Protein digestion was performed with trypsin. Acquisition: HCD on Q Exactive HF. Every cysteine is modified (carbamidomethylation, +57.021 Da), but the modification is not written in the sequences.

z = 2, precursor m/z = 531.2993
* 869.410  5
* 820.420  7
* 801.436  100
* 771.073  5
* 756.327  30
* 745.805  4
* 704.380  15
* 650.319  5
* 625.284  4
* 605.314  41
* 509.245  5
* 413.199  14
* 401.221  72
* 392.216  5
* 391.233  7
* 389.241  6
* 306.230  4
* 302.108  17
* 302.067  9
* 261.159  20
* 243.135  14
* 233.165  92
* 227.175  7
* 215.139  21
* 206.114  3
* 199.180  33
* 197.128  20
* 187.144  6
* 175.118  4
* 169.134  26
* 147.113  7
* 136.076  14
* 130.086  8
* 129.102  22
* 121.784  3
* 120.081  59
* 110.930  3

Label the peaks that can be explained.
147.113: y1
389.241: y3
605.314: y5
704.380: y6
801.436: y7
401.221: y7++
261.159: b2
129.102: y1-H2O
130.086: y1-NH3
392.216: y7-H2O++
233.165: a2
169.134: internal PV-CO
197.128: internal PV
215.139: internal LE-CO
243.135: internal LE
120.081: Imm-F

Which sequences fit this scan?
  FIPVTDLEK (prob. 98%)